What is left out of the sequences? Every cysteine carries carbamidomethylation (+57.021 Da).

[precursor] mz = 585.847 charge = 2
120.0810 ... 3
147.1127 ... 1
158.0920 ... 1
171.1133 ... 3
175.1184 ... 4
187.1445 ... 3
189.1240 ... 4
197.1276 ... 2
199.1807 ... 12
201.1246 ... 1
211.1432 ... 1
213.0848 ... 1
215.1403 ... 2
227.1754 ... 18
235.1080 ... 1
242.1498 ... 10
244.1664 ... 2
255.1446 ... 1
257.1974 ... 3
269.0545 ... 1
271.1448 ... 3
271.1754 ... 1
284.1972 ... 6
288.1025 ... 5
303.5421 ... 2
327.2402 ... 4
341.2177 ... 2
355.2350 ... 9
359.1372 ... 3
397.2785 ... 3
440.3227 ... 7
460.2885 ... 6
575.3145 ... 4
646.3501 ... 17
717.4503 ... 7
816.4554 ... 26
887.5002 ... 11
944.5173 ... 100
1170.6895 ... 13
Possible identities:
  LLGAGLADLTAR | very strong, 99%
Calculated mass: 1169.6768 Da; Protein: Conserved oligomeric Golgi complex subunit 4 (CHLRE_06g287250v5, A0A2K3DQ69); Position in protein: 747-758; Measured neutral mass: 1169.679 Da; Residues the ladder does not order: G5-L6, L9-A11
Ions assigned: y(1)-NH3 at 158.09, internal LG at 171.11, y(1) at 175.12, internal LT-CO at 187.14, internal LT-H2O at 197.13, a(2) at 199.18, internal LT at 215.14, b(2) at 227.18, internal LGA at 242.15, b(3) at 284.20, a(4) at 327.24, b(4) at 355.24, y(4) at 460.29, y(5) at 575.31, y(6) at 646.35, y(8) at 816.46, y(9) at 887.50, y(10) at 944.52, precursor at 1170.69

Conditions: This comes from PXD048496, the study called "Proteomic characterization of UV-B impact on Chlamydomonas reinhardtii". This sample is of Chlamydomonas reinhardtii origin. Experimental condition: material: cells, membrane-enriched pellet; treatment: control (UV-B blocked); time: 16 h; medium: High Salt Medium. Enzyme used for proteolysis: trypsin. Mass spectrometer used: Q Exactive HF.